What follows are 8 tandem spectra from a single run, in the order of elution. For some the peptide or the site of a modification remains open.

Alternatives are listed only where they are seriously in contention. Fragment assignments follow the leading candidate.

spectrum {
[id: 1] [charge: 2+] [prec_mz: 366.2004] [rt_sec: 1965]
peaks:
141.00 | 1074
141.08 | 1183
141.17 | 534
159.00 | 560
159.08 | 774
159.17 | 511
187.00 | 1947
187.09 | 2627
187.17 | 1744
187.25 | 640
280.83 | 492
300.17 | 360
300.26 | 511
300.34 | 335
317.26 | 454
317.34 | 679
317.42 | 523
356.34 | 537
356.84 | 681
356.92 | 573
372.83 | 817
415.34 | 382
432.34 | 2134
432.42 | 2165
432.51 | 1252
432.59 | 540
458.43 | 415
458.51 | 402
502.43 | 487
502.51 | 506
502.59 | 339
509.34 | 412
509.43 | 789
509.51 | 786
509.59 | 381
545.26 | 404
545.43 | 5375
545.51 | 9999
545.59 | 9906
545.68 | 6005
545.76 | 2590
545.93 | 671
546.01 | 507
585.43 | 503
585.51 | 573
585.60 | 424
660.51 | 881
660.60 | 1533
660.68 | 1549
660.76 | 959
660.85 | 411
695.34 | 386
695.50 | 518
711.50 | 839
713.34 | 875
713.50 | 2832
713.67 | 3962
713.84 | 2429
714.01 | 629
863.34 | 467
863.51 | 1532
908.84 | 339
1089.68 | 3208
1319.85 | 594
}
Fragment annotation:
mz,ion
159.17,a2
187.09,b2
300.26,b3
317.34,y3
432.42,y4
545.51,y5
585.51,b6
660.68,y6
Proposed sequence: ADIDGIK
Certainty: probable
Precursor mass error: +0.2 ppm
Observed mass: 730.386 Da

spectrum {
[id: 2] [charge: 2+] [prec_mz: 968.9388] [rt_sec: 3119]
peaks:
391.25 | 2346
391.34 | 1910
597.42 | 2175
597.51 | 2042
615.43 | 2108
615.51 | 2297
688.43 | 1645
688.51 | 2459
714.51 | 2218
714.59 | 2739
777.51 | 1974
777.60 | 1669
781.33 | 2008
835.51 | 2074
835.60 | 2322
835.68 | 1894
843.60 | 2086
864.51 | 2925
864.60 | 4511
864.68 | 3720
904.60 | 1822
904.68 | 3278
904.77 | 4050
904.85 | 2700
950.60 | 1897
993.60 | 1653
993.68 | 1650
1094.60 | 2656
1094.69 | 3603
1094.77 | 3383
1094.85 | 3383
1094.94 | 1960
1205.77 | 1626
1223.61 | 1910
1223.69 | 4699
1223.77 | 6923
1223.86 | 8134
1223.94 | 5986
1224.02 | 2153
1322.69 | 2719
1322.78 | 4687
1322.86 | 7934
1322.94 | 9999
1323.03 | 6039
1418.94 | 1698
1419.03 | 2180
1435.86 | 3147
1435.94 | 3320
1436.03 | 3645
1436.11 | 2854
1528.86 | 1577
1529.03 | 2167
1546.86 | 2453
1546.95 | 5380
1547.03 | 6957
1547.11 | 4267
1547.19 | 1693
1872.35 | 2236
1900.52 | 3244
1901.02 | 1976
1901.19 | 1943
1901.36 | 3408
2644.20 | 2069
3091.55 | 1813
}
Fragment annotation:
mz,ion
391.25,y3
597.42,b6-18
615.51,b6
714.59,b7
777.51,y6
843.60,b8
1094.69,y9
1205.77,y10-18
1223.86,y10
1322.94,y11
1418.94,b13
1436.03,y12
1529.03,b14-18
1547.03,b14
Proposed sequence: TEGDVIVESETEEQPM(+15.99)K
Certainty: probable
Precursor mass error: +0.6 ppm
Observed mass: 1935.863 Da

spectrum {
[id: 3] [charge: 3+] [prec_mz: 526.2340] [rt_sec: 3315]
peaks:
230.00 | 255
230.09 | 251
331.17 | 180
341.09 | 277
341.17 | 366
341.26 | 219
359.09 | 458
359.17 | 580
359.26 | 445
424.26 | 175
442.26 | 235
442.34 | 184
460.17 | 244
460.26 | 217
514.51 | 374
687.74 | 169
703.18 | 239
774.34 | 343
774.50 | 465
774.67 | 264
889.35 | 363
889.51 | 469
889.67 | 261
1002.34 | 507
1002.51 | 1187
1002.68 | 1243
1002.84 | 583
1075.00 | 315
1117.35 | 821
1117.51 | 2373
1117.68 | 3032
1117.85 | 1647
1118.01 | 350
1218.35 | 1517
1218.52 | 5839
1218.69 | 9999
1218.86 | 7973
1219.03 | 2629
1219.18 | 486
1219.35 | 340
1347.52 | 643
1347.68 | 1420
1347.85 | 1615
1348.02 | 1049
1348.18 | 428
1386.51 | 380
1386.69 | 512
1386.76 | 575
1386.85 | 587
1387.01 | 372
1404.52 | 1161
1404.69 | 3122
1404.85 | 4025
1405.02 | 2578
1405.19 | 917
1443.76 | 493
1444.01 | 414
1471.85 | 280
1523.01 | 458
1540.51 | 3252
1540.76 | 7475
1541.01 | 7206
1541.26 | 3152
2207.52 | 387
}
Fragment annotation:
mz,ion
230.00,b3
341.17,b4-18
359.17,b4
442.26,b5-18
460.17,b5
703.18,y12^2
774.50,y6
889.51,y7
1002.68,y8
1117.68,y9
1218.69,y10
1347.85,y11
1386.85,y12-18
1404.85,y12
1443.76,y13-18
Proposed sequence: DGGETDLDLGHYER
Certainty: probable
Precursor mass error: +0.0 ppm
Observed mass: 1575.680 Da

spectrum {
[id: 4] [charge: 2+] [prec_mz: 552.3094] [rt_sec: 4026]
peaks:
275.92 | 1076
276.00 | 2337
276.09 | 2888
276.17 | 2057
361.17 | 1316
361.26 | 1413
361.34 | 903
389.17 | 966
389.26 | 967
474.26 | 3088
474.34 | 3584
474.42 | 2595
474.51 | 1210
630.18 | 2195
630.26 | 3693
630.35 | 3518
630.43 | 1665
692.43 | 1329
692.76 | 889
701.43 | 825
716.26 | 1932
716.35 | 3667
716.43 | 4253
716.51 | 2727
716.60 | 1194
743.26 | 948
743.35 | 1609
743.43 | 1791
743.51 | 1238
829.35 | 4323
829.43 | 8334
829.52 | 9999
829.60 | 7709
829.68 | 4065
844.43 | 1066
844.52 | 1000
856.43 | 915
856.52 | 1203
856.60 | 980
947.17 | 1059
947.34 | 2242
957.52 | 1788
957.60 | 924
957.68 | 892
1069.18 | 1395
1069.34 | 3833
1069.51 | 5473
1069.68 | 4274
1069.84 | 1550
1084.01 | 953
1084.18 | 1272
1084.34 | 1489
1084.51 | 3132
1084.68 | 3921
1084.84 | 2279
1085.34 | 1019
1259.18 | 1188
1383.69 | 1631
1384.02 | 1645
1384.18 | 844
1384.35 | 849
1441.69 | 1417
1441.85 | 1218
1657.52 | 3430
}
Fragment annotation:
mz,ion
361.26,y3
474.34,y4
630.26,b5
701.43,y6
743.43,b6
829.52,y7
856.52,b7
957.52,b8
Proposed sequence: (-17.03)-QYQNIIITK
Certainty: probable
Precursor mass error: +1.8 ppm
Observed mass: 1102.604 Da

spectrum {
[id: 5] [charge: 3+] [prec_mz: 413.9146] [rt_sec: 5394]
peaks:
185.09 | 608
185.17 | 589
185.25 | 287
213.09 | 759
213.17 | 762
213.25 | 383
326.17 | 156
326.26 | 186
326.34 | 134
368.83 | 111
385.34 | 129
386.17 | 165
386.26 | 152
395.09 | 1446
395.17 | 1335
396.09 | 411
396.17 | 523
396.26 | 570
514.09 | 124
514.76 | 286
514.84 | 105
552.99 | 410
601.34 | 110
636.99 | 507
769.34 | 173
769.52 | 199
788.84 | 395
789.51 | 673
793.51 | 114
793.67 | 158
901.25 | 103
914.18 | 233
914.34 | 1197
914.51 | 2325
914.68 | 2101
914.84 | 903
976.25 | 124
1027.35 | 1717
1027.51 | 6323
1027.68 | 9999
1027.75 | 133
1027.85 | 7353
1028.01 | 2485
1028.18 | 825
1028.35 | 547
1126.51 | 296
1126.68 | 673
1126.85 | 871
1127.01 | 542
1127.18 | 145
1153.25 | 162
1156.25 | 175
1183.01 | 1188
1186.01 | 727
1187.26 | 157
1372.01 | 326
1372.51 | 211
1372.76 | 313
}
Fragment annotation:
mz,ion
185.09,a2
213.17,b2
514.76,y8^2
914.51,y7
1027.68,y8
1126.85,y9
Proposed sequence: LVIPIC(+57.02)HFLK
Certainty: likely
Observed mass: 1238.722 Da

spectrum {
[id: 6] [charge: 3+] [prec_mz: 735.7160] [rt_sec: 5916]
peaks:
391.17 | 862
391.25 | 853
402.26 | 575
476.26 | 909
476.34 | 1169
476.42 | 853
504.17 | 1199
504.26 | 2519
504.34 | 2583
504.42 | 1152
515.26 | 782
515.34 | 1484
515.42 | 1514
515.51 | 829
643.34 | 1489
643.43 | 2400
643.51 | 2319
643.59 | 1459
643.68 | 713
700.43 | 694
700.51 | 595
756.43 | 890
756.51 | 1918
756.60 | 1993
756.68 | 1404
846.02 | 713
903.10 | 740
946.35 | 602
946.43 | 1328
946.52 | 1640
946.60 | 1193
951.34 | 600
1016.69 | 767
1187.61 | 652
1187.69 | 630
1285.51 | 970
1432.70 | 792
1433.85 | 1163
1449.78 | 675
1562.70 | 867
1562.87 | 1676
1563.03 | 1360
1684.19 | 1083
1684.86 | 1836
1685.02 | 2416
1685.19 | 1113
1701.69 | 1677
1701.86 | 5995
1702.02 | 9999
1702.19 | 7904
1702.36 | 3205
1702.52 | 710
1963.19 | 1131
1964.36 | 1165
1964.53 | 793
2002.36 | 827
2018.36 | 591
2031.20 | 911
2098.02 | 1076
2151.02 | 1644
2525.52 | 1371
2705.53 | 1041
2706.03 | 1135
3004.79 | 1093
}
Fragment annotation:
mz,ion
391.17,b3
402.26,y3
476.34,a4
504.34,b4
515.42,y4
643.43,y5
756.60,y6
846.02,b15^2
1432.70,b13-17
1449.78,b13
1562.87,b14
1684.86,y15-17
1702.02,y15
2031.20,b18
Proposed sequence: LYNIPFDNADTNALQINLR
Certainty: probable
Precursor mass error: +1.6 ppm
Observed mass: 2204.126 Da

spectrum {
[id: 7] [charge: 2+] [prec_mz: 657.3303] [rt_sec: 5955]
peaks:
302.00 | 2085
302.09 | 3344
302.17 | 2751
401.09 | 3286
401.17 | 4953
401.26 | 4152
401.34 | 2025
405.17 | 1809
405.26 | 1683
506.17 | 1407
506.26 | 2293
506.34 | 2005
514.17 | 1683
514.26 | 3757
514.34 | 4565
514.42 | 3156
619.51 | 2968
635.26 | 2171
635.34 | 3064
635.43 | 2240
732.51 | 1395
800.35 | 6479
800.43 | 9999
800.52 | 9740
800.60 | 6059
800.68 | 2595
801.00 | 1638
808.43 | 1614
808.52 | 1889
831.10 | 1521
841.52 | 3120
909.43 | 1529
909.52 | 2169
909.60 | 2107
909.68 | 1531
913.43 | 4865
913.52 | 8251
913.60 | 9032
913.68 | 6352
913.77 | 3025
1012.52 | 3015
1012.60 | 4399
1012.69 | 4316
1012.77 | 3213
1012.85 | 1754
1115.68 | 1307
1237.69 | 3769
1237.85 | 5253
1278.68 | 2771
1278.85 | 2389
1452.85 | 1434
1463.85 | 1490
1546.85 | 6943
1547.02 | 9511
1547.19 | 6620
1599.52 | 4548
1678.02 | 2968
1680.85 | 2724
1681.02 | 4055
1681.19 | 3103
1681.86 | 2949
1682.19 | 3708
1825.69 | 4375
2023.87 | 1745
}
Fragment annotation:
mz,ion
302.09,b2
401.17,b3
405.17,y4
506.26,y5
514.34,b4
635.43,y6-18
800.43,y7
808.52,b6
909.52,b7
913.60,y8
1012.60,y9
Proposed sequence: DWVLFFTNSGK
Certainty: confident
Precursor mass error: +0.7 ppm
Observed mass: 1312.646 Da

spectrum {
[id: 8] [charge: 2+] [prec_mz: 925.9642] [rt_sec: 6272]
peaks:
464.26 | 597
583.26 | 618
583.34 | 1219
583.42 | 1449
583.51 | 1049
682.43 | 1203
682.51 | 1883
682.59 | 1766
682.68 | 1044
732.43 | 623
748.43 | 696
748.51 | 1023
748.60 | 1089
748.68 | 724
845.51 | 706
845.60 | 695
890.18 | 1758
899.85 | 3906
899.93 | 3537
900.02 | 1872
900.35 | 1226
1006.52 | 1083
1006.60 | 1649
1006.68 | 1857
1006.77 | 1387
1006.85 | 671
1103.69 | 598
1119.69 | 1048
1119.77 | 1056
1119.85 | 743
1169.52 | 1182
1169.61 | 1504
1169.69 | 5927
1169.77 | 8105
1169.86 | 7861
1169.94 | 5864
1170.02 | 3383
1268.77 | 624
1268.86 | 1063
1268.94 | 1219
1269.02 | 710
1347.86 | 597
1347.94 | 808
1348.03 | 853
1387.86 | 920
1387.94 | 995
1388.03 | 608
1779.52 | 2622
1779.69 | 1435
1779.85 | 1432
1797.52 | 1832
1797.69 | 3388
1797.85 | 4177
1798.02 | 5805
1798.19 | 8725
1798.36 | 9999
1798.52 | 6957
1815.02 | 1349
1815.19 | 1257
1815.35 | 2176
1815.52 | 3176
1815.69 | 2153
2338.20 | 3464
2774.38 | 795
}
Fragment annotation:
mz,ion
464.26,y4
732.43,b7
748.60,y7
845.51,b8
1006.68,y9
1103.69,b10
1119.77,y10
1347.94,y12
1387.94,b13
Proposed sequence: GLDFADLIEEGNIGLM(+15.99)K
Certainty: probable
Precursor mass error: +0.4 ppm
Observed mass: 1849.914 Da

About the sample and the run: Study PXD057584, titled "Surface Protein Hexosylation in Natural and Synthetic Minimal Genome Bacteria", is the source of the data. The study covers Mycoplasmoides genitalium G37 and Mycoplasma mycoides subsp. capri str. GM12. Stationary-phase cells grown in SP4 with maltose, PBS-washed, osmotically lysed, membranes pelleted at 36,000 x g; Rapigest, reduction/alkylation, trypsin/Lys-C digest, C18 cleanup; nanoLC C18 on Orbitrap Velos Pro, top-18 CID DDA. Recorded for this sample: strain: JCVI-Syn3A; material: membrane-enriched cell fraction; genotype: synthetic minimal genome; medium: SP4 medium with 3 mg/mL maltose; time: stationary phase; extract: trypsin/Lys-C digest, C18 cleanup. Enzymatic digestion was performed using trypsin. Spectra from LTQ Orbitrap Velos Pro. Fragment tolerance: 0.5 m/z.